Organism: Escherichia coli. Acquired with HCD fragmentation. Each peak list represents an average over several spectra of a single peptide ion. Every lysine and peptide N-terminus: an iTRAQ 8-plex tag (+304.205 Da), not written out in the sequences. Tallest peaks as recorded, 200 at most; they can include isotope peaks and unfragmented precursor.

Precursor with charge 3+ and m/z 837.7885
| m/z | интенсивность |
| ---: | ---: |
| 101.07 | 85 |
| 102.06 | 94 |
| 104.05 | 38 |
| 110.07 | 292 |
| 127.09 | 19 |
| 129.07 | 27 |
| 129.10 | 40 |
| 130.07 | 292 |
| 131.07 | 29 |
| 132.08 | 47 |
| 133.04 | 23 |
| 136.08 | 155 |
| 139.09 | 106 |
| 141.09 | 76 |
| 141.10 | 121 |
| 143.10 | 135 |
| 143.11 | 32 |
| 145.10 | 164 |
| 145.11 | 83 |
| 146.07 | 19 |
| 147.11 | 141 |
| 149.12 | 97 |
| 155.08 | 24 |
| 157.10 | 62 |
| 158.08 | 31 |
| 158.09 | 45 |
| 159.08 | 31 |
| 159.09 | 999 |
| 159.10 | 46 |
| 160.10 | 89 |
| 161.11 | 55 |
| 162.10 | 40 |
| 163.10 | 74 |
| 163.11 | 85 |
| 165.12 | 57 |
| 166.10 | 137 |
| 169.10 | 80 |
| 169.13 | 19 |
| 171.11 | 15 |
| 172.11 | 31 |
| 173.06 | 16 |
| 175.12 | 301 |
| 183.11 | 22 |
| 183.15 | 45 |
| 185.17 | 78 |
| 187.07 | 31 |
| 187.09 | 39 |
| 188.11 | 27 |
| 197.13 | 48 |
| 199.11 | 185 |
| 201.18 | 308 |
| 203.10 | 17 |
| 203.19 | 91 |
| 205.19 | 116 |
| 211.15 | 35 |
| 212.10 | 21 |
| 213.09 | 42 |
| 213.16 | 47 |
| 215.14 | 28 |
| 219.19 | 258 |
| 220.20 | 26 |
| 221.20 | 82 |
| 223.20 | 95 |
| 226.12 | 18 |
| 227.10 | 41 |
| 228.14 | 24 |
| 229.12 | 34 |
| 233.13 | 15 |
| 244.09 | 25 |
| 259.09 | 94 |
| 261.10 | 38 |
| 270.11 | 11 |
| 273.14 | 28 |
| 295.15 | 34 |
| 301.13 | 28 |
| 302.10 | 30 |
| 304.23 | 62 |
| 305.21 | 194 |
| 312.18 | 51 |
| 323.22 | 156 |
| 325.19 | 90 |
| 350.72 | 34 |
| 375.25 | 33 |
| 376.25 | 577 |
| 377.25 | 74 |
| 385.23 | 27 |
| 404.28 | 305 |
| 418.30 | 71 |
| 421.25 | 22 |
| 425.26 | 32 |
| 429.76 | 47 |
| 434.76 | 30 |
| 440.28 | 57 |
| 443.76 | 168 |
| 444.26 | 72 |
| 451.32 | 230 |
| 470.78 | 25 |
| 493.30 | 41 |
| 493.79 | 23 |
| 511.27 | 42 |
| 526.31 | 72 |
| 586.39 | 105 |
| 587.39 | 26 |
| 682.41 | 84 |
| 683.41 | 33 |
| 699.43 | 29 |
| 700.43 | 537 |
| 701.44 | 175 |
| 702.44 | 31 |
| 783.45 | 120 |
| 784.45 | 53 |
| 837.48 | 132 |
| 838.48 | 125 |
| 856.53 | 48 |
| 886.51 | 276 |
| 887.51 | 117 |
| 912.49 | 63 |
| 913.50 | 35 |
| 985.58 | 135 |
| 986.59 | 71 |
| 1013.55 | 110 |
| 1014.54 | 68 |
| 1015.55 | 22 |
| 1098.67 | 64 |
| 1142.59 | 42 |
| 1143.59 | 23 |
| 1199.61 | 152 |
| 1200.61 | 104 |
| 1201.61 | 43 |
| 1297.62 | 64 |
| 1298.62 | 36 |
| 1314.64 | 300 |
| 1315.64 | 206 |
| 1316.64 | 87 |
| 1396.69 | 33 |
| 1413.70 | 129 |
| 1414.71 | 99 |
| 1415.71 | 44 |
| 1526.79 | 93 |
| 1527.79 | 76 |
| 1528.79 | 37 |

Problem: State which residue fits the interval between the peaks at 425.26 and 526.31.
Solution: That is a gap of 101.05, so it matches threonine (T) (residue mass 101.05).

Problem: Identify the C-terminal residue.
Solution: Arginine [R].

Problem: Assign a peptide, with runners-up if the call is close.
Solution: {"APLNWVLVN(deam)GETETGVTLHR": "99%"}

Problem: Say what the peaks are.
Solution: y1+ = 175.12, y2+ = 312.18, y3+ = 425.26, y4+ = 526.31, y6+ = 682.41, y7+ = 783.45, y8+ = 912.49, y9+ = 1013.55, y10+ = 1142.59, y11+ = 1199.61, y12+ = 1314.64, y13+ = 1413.70, y14+ = 1526.79, b1+ = 376.25, b3+ = 586.39, b4+ = 700.43, b5+ = 886.51, b6+ = 985.58, b7+ = 1098.67, y1-NH3+ = 158.09, y2-NH3+ = 295.15, y12-NH3+ = 1297.62, y13-NH3+ = 1396.69, internal-GV-CO = 129.10, internal-GV = 157.10, internal-TG = 159.08, internal-N(deam)G = 173.06, internal-PL-CO = 183.15, internal-VL-CO = 185.17, internal-GE = 187.07, internal-TL-H2O = 197.13, internal-PL = 211.15, internal-VL = 213.16, internal-TL = 215.14, internal-LN = 228.14, internal-NW-CO = 273.14, internal-NW = 301.13, internal-N(deam)GE = 302.10, internal-PLN = 325.19, internal-PLNW = 511.27, E immonium = 102.06, H immonium = 110.07, W immonium = 159.09, tag ion = 305.21, W immonium M+1 = 160.10, b1+ M+1 = 377.25, b3+ M+1 = 587.39, y6+ M+1 = 683.41, b4+ M+1 = 701.44, b4+ M+2 = 702.44, y7+ M+1 = 784.45, b5+ M+1 = 887.51, y8+ M+1 = 913.50, b6+ M+1 = 986.59, y9+ M+1 = 1014.54, y9+ M+2 = 1015.55, y10+ M+1 = 1143.59, y11+ M+1 = 1200.61, y11+ M+2 = 1201.61, y12-NH3+ M+1 = 1298.62, y12+ M+1 = 1315.64, y12+ M+2 = 1316.64, y13+ M+1 = 1414.71, y13+ M+2 = 1415.71, y14+ M+1 = 1527.79, y14+ M+2 = 1528.79

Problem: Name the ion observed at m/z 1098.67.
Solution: The peak at m/z 1098.67 is the ion b7+, which here means the first 7 residues (APLNWVL), charge 1+.

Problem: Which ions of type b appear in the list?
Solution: b1, b3, b4, b5, b6 and b7.